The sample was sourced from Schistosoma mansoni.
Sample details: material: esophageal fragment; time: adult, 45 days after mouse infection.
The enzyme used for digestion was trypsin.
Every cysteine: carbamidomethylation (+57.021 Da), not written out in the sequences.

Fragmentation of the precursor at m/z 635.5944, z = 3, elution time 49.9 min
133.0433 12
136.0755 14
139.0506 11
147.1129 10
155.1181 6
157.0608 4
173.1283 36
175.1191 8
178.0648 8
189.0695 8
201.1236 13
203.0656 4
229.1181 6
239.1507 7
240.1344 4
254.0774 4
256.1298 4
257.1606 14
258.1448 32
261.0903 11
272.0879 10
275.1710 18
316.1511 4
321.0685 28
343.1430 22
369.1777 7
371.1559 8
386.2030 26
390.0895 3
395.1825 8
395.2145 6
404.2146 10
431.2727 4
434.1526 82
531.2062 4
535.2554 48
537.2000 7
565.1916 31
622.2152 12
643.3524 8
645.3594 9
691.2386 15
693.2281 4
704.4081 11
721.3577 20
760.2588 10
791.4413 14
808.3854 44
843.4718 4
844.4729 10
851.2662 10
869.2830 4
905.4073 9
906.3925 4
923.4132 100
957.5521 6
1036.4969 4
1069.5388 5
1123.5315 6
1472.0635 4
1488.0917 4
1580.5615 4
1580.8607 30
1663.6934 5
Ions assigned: 923.4132: y8; 434.1526: b3; 535.2554: y4; 808.3854: y7; 173.1283: int SI-CO; 258.1448: y2-NH3; 565.1916: b4; 321.0685: b2; 386.2030: y3-H2O; 721.3577: y6; 275.1710: y2; 257.1606: y2-H2O; 201.1236: int SI; 622.2152: b5; 133.0433: a1; 261.0903: int ME; 851.2662: b7-H2O; 147.1129: y1; 404.2146: y3; 905.4073: y8-H2O; 189.0695: int MG; 537.2000: a4; 1123.5315: y10; 229.1181: int ID; 869.2830: b7; 316.1511: int SID; 906.3925: y8-NH3; 1036.4969: y9; 203.0656: int DS
Candidate: CCLMGCSIDSSVMEQK [0.99]
Molecular formula: C73H125N21O28S5; Calculated monoisotopic mass: 1903.7606 Da; Intensity explained: 68%; Bond coverage: 13 of 15; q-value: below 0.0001; Measured neutral mass: 1903.761 Da